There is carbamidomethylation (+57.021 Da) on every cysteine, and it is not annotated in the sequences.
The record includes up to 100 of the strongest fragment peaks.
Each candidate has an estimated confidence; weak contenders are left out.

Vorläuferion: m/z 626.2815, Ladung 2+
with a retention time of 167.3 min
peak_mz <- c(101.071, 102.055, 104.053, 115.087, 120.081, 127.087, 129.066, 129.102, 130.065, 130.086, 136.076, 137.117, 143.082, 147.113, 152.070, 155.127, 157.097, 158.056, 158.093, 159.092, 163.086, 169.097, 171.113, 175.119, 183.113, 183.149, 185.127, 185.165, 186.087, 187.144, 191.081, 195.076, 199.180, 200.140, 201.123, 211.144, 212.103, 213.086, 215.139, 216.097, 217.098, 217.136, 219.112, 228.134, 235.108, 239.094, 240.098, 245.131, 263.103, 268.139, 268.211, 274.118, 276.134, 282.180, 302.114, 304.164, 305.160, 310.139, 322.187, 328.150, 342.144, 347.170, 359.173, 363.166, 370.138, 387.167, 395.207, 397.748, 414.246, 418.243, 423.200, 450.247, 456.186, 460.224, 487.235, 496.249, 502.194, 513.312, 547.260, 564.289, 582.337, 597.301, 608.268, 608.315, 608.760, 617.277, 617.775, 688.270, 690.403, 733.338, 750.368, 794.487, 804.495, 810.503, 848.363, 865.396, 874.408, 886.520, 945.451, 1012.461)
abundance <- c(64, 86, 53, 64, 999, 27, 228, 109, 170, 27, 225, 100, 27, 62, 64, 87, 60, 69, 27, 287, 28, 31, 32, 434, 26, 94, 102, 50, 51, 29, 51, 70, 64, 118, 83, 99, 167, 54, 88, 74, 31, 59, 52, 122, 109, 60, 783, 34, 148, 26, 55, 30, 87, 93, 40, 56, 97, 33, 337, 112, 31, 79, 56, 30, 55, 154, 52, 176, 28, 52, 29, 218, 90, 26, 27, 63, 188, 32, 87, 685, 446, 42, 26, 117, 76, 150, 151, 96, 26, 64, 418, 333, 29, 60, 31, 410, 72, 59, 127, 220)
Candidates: {"[Gln->pyro-Glu]-QQFDWNQFR": 0.99}
Molecular formula: C58H74N16O16; Error: +1.3 ppm; From protein: Chromodomain-helicase-DNA-binding protein 7 (CHD7, Q9P2D1); Location: 1990-1998; Taxon: Homo sapiens; Neutral mass: 1250.548 Da; Residues the ladder does not order: Q1-Q2
Ions assigned:
ion	m/z
y1	175.119
y2	322.187
y3	450.247
y4	564.289
y5	750.368
y6	865.396
y7	1012.461
b2	240.098
b3	387.167
b4	502.194
b5	688.270
y1-NH3	158.093
y2-NH3	305.160
y4-NH3	547.260
y5-NH3	733.338
y6-NH3	848.363
b3-NH3	370.138
a2	212.103
a3	359.173
parent-H2O²⁺	617.277
internal-FD-CO	235.108
internal-FD	263.103
internal-DW-CO	274.118
internal-QF	276.134
internal-DW	302.114
imm Q	101.071
imm F	120.081
imm W	159.092
parent-H2O²⁺ M+1	617.775

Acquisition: In terms of species, the sample is from Homo sapiens. Sample conditions: material: cells; strain: 143B.TK- and its rho0 derivative (mixed); method: SILAC labelling, Q Exactive; silac mix: rho0 cells versus parental 143B.TK- cells. Proteins were cut into peptides with trypsin. Precursors were fragmented using HCD.